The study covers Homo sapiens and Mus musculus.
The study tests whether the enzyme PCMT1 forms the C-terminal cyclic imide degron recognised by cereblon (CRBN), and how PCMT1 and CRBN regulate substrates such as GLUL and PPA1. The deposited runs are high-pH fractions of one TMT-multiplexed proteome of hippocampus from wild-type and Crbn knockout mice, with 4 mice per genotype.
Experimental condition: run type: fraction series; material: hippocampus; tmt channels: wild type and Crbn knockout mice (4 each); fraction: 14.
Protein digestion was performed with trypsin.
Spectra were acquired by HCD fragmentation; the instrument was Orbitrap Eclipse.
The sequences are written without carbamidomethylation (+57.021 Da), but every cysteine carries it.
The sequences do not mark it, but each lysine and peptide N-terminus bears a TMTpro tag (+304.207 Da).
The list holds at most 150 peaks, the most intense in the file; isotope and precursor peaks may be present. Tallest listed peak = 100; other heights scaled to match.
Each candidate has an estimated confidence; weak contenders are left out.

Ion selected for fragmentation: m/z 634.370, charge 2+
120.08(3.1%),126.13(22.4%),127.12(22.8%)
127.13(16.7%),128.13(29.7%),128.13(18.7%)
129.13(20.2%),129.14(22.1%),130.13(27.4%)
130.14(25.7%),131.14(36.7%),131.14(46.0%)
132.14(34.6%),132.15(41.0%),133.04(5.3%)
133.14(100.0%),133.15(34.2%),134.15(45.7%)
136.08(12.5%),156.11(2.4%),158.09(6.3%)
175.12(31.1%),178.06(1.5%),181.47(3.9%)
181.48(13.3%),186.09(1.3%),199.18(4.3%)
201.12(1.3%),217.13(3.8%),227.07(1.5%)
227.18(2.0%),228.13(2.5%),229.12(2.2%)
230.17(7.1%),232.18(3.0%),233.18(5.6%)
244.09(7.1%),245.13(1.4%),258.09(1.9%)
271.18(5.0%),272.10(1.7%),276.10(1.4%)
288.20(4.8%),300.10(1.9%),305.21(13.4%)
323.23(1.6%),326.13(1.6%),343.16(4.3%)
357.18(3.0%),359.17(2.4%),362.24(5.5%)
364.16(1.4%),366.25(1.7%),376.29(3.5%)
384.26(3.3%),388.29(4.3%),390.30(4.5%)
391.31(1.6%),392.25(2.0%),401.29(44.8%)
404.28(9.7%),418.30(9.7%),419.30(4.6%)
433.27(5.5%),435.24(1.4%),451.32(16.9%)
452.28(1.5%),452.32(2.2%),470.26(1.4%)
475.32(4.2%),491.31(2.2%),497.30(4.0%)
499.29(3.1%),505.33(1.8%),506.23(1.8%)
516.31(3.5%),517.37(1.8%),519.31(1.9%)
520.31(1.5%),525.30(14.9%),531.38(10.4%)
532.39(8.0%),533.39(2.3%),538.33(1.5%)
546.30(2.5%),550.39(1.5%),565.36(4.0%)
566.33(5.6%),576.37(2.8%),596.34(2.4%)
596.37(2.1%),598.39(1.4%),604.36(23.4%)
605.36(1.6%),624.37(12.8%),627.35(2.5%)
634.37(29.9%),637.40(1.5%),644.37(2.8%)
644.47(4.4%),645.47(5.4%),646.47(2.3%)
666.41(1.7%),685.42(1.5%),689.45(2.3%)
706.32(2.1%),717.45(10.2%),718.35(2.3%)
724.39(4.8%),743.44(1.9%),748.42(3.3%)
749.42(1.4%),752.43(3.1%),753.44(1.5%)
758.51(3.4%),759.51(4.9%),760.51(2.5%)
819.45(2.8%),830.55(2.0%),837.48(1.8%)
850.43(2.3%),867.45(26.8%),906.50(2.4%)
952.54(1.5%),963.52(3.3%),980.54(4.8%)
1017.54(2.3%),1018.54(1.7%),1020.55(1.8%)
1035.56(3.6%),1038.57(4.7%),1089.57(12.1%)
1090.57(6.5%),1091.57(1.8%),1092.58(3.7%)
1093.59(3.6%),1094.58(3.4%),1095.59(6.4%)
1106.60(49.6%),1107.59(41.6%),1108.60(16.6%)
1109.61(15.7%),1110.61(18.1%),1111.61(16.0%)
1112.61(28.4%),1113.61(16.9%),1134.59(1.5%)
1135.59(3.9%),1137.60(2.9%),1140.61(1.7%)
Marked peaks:
  175.12 y1 +R
  288.20 y2 +L
  401.29 y3 +L
  516.31 y4 +D
  644.37 y5 +Q
  743.44 y6 +V
  906.50 y7 +Y
  362.24 b1 +G
  525.30 b2 +Y
  624.37 b3 +V
  752.43 b4 +Q
  867.45 b5 +D
  980.54 b6 +L
  158.09 y1-NH3
  271.18 y2-NH3
  384.26 y3-NH3
  499.29 y4-NH3
  627.35 y5-NH3
  850.43 b5-NH3
  497.30 a2
  596.37 a3
  952.54 a6
  634.37 prec^2
  343.16 internal-VQD
  357.18 internal-QDL
  470.26 internal-QDLL
  506.23 internal-YVQD
  136.08 immonium Y
  305.21 whole tag
  126.13 reporter ion
  127.12 reporter ion
  127.13 reporter ion
  128.13 reporter ion
  128.13 reporter ion
  129.13 reporter ion
  129.14 reporter ion
  130.13 reporter ion
  130.14 reporter ion
  131.14 reporter ion
  131.14 reporter ion
  132.14 reporter ion
  132.15 reporter ion
  133.14 reporter ion
  133.15 reporter ion
  134.15 reporter ion
Likeliest peptide: GYVQDLLR [almost certain, 99%]
Formula: C51[13C]7H95N13[15N]2O16
Monoisotopic mass: 1266.7257 Da
Matched intensity: 59%
Bonds covered: 7 of 7
Order taken from the database: none